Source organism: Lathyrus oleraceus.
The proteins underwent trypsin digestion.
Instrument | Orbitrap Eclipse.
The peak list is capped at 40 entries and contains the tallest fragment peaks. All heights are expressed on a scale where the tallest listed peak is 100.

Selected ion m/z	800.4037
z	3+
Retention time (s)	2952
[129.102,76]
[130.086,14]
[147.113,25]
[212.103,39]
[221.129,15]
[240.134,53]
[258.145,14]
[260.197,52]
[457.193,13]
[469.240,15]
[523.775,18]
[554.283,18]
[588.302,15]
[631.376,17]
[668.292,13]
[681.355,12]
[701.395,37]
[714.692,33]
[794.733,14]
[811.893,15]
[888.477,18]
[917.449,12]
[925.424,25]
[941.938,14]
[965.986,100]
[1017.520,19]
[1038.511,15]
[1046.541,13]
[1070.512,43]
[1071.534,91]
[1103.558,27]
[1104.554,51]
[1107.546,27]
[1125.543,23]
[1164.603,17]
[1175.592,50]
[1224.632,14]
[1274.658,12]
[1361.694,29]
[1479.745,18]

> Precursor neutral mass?
2398.189 Da = 3 × (m/z − 1.00728).

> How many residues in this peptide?
21 residues in total.

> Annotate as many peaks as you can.
147.113 [y1]; 260.197 [y2]; 631.376 [y5]; 888.477 [y7]; 1017.520 [y8]; 1104.554 [y9]; 1175.592 [y10]; 588.302 [y10^2]; 1274.658 [y11]; 1361.694 [y12]; 681.355 [y12^2]; 917.449 [y16^2]; 965.986 [y17^2]; 1071.534 [y19^2]; 714.692 [y19^3]; 258.145 [b2]; 469.240 [b4]; 925.424 [b8]; 1038.511 [b9]; 1125.543 [b10]; 1070.512 [b19^2]; 129.102 [y1-18]; 130.086 [y1-17]; 240.134 [b2-18]; 1107.546 [b10-18]; 794.733 [prec-17^3]; 212.103 [internal PN]; 457.193 [internal PTEE]; 668.292 [internal PNPTEE]

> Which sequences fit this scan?
KEPNPTEEISVASEQEKQDIK
Confidence: secure
Other possibilities: none close